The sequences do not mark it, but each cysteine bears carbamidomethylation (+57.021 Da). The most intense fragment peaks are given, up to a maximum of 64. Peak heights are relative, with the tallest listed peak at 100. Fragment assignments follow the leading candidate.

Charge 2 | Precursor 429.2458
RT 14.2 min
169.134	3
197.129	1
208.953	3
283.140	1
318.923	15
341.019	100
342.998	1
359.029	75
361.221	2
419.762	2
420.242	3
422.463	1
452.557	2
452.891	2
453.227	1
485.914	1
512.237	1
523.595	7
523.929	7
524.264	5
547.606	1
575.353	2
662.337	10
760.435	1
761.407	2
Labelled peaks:
b3: 283.140
y3: 361.221
precursor-H2O^2: 420.242
y5: 575.353
y7: 760.435
First choice: PGQTISVR, 45%; or other, 55%
Neutral mass: 856.477 Da

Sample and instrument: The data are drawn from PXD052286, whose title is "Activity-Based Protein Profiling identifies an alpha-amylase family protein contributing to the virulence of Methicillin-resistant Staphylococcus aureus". Organism of origin: Staphylococcus aureus. The sample: strain: USA300 JE2; material: cells; medium: tryptic soy agar with 100 mM MgCl2; time: 24 h growth; extract: streptavidin enrichment of probe-labelled proteins. The protease here was trypsin. Fragment spectra were generated by CID and measured on LTQ Orbitrap.